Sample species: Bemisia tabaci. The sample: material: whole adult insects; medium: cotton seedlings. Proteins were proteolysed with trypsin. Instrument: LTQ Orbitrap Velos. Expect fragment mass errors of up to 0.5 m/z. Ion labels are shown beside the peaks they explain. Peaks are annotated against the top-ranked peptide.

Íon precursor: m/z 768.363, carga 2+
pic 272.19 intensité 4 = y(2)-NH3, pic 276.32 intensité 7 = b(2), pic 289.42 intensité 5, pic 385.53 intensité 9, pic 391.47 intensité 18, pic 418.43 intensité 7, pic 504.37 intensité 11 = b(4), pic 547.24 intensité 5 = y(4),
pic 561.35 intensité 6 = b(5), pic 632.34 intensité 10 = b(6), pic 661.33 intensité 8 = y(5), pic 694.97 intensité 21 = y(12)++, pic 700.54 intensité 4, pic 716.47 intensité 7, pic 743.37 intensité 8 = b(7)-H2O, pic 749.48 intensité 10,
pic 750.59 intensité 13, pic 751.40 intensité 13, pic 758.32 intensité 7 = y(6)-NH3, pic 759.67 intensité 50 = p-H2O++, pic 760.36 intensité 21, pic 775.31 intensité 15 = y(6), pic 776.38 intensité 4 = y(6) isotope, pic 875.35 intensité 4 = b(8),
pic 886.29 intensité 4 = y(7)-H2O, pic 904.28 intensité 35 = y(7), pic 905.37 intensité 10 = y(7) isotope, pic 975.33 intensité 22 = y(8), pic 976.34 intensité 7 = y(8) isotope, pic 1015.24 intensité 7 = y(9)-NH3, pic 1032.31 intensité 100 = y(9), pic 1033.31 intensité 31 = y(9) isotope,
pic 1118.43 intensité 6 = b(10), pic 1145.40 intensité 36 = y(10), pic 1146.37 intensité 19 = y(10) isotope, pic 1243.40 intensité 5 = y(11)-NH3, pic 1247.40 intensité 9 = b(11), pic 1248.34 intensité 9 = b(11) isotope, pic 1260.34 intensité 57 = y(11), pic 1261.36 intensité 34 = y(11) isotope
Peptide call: FKDIGAENNEENR, probability 90%
Modifications: none | Formula: C63H98N20O25 | Monoisotopic mass: 1534.7012 Da | Share of listed intensity explained: 84% | Bond coverage: 11 of 12 | Precursor neutral mass: 1534.711 Da | Order not fixed by the main ion series: N12-R13